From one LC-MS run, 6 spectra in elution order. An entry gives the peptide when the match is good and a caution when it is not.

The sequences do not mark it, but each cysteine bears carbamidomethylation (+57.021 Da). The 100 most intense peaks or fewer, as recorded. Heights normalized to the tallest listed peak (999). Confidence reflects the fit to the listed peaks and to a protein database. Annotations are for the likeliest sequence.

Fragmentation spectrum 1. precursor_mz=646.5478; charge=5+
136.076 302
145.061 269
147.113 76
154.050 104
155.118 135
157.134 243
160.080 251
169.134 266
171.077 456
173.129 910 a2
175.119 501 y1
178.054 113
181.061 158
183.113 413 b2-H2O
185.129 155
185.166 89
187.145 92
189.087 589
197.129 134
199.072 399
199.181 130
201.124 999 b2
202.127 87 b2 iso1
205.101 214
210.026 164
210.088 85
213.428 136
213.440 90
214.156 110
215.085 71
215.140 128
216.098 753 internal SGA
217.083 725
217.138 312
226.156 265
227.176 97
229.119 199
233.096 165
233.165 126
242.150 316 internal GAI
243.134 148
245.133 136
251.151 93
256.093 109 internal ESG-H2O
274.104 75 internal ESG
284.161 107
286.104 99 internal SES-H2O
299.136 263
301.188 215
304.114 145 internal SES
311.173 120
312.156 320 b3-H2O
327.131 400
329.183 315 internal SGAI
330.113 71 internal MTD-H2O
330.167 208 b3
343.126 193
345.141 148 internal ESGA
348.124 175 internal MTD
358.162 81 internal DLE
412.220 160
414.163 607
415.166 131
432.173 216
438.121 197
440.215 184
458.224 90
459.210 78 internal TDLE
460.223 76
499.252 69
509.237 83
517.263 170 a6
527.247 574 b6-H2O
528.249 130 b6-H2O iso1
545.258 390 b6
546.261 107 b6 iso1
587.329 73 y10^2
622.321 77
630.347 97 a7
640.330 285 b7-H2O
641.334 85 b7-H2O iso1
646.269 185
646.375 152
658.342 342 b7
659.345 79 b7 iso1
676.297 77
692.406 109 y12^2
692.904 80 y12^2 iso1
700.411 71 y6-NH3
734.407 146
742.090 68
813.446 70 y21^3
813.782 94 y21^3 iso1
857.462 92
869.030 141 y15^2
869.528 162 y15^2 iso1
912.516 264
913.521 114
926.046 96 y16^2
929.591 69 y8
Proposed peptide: LSESGAIMTDLEENPKKPIEDVLLSSVRR via the M+2 peak
How sure: 90%
Modifications: none
Species: Homo sapiens
Residues the ladder does not order: L1-S2, S4-A6, T9-E13, P15-K17, P18-I19, E20-D21, V22-R28

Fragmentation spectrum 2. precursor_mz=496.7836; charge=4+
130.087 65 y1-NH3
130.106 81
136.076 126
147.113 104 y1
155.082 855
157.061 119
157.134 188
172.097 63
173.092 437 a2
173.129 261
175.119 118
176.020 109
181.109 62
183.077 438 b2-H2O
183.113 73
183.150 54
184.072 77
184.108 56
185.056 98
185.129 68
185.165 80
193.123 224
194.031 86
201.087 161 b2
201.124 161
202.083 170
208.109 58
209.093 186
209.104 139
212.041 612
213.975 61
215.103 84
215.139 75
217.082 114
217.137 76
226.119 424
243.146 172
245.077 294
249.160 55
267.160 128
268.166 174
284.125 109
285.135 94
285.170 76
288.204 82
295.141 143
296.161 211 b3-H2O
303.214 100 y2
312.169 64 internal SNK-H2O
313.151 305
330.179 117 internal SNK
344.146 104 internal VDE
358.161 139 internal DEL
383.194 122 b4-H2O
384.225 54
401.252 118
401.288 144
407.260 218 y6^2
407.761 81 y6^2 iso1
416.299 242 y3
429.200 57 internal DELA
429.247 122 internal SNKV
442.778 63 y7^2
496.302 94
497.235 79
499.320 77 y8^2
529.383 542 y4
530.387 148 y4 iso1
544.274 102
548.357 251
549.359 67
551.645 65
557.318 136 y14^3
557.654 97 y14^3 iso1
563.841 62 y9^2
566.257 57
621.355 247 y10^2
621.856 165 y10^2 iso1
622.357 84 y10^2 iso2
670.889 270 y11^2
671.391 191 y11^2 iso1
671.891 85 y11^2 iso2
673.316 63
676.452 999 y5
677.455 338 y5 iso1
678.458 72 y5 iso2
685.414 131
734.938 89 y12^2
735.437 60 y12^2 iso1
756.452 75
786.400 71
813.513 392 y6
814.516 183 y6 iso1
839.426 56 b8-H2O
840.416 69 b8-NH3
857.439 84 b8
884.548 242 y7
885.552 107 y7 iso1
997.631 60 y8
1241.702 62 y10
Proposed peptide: EALSNKVDELAHFLLRK via the M+1 peak
How sure: 99%
Modifications: none
Species: Homo sapiens
Residues the ladder does not order: E1-A2, S4-N5

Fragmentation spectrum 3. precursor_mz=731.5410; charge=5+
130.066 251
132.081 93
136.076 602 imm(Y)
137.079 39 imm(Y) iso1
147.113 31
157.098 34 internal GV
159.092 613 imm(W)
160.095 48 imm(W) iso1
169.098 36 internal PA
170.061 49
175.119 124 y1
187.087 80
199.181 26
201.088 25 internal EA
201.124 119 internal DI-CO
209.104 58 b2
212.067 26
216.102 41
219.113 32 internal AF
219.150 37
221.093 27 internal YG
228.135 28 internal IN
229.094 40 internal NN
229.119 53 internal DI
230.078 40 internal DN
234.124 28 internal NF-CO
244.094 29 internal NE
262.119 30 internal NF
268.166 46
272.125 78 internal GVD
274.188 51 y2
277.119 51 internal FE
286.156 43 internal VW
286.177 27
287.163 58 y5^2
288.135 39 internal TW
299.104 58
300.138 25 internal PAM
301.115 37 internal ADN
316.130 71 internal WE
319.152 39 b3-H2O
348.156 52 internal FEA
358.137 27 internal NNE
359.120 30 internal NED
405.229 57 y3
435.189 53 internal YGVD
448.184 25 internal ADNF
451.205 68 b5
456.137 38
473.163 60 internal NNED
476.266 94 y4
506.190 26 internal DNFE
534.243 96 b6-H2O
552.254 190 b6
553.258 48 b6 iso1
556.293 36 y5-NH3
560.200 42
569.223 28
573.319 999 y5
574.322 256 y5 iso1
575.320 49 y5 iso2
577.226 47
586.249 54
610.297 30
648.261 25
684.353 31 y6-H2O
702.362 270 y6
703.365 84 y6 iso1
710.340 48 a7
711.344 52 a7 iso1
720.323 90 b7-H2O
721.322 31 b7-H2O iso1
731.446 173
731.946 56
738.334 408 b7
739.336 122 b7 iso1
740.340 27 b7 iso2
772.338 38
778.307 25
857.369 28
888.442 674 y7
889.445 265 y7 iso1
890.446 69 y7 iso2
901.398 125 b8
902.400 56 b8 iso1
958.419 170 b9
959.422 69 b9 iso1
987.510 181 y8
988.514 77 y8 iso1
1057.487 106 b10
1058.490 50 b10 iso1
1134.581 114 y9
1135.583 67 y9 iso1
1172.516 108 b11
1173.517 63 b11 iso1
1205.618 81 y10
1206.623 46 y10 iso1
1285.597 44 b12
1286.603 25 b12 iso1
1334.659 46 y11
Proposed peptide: HAQGGTWYGVDINNEDIADNFEAFVWEPAMVR via the M+2 peak
How sure: 80%
Next best: HAQGGTWYGVDINN[Deamidated]EDIADNFEAFVWEPAMVR via the M+1 peak, 5%; HAQGGTWYGVDINNEDIADN[Deamidated]FEAFVWEPAMVR via the M+1 peak, 5%; HAQGGTWYGVDIN[Deamidated]NEDIADNFEAFVWEPAMVR via the M+1 peak, 5%
Deamidation and a 13C precursor both add about 1 Da.
Species: Homo sapiens

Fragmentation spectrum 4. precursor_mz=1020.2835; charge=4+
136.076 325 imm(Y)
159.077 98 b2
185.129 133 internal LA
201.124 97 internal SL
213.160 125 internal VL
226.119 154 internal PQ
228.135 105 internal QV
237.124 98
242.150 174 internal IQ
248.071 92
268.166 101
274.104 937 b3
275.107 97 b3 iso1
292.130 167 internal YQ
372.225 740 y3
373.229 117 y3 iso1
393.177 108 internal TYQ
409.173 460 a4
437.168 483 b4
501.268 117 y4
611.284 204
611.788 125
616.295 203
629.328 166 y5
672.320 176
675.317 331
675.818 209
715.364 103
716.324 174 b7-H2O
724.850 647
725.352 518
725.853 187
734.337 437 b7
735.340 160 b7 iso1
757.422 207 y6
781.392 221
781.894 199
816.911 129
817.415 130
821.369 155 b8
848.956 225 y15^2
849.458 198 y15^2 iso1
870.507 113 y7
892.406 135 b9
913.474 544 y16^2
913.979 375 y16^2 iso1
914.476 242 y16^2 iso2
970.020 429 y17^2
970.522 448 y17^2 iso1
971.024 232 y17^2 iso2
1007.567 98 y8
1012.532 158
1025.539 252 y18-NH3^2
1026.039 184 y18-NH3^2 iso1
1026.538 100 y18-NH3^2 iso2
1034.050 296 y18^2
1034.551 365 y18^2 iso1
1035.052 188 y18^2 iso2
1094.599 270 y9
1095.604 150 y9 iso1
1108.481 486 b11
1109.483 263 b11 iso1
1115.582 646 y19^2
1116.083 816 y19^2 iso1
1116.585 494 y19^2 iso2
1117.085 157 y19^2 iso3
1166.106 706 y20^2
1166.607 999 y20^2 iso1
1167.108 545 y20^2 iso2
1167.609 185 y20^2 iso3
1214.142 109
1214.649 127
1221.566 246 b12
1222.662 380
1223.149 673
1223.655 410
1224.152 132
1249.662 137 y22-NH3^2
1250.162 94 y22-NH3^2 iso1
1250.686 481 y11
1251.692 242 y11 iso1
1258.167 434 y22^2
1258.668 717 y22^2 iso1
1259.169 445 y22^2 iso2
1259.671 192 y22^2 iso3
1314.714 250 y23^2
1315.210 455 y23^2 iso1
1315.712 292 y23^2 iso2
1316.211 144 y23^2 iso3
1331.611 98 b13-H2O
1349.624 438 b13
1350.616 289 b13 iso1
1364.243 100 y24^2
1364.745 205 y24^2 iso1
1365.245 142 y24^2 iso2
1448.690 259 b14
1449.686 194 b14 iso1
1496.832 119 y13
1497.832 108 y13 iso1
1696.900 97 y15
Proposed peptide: TGDYPSLSATDIQVLALTYQLEAEFVGVSHLKQEPQK via the M+2 peak
How sure: 99%
Modifications: none
Species: Homo sapiens
Residues the ladder does not order: T1-G2, P5-L7, T10-D11, A16-L17, A23-E24, F25-V26, G27-V28, P35-K37

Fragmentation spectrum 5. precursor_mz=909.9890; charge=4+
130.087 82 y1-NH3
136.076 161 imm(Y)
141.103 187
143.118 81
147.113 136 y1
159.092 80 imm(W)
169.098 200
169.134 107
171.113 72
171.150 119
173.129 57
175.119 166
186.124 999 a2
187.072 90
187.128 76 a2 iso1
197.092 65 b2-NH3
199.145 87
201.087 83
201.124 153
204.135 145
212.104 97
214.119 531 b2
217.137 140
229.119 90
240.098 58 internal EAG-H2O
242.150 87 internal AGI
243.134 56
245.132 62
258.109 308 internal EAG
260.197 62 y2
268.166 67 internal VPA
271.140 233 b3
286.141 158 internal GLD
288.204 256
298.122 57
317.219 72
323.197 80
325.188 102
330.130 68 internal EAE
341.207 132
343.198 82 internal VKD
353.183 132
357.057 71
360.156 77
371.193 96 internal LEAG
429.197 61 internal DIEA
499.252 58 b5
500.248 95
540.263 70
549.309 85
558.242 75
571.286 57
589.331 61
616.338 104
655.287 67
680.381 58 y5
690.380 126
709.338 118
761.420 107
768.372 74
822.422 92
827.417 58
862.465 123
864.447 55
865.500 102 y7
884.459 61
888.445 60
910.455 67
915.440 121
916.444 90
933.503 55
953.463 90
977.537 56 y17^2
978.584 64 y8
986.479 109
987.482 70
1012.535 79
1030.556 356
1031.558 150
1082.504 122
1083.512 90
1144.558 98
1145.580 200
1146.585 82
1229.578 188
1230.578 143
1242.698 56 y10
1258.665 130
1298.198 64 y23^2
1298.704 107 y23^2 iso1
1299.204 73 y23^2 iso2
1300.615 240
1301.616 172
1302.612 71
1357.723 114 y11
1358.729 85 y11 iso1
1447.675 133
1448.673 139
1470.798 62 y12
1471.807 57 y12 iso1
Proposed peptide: NVGLDIEAEVPAVKDMLEAGILDTYLGKYWAIK via the M+2 peak
How sure: 90%
Modifications: none
Species: Homo sapiens
Residues the ladder does not order: N1-V2, L4-D5, I6-V10, P11-M16, L17-I21, T24-Y25, G27-K28, Y29-A31

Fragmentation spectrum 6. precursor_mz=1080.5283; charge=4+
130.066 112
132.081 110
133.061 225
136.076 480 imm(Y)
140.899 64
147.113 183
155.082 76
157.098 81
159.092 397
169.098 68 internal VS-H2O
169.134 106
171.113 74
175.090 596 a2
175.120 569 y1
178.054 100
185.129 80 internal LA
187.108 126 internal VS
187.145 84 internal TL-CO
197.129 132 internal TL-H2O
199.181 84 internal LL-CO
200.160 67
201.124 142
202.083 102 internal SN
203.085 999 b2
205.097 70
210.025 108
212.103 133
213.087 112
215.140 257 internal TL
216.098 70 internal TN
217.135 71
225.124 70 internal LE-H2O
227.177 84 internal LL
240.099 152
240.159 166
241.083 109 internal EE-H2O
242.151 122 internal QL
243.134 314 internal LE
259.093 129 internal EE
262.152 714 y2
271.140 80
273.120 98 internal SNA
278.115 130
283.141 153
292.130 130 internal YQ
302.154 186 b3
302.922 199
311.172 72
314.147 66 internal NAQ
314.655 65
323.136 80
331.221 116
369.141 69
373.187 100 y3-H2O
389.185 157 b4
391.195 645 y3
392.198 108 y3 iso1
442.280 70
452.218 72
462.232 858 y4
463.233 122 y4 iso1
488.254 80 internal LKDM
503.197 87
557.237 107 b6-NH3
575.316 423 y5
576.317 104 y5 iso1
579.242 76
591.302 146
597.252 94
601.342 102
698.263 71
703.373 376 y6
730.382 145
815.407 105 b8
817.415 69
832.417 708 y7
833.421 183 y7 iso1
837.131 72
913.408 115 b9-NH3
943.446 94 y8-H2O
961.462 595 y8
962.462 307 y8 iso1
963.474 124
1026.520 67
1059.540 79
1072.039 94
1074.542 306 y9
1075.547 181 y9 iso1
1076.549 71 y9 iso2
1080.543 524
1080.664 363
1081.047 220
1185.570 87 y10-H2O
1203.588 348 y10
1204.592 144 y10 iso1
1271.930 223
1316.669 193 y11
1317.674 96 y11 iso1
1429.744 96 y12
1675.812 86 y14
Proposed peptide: AMVSNAQLDNEKTNFMYQVDTLKDMLLELEEQLAESR via the M+2 peak
How sure: 75%
Next best: AMVSNAQLDNEKTN[Deamidated]FMYQVDTLKDMLLELEEQLAESR via the M+1 peak, 5%; AMVSNAQLDN[Deamidated]EKTNFMYQVDTLKDMLLELEEQLAESR via the M+1 peak, 5%
Deamidation and a 13C precursor both add about 1 Da.
Species: Homo sapiens

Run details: Source organism: Homo sapiens. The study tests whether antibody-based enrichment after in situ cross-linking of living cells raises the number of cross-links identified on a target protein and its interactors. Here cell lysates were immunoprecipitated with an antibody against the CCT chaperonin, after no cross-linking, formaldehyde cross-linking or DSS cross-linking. Experimental condition: material: cells; treatment: in situ cross-linking with DSS; extract: anti-CCT antibody immunoprecipitation. Digested with trypsin. Which instrument and fragmentation? Q Exactive HF and HCD.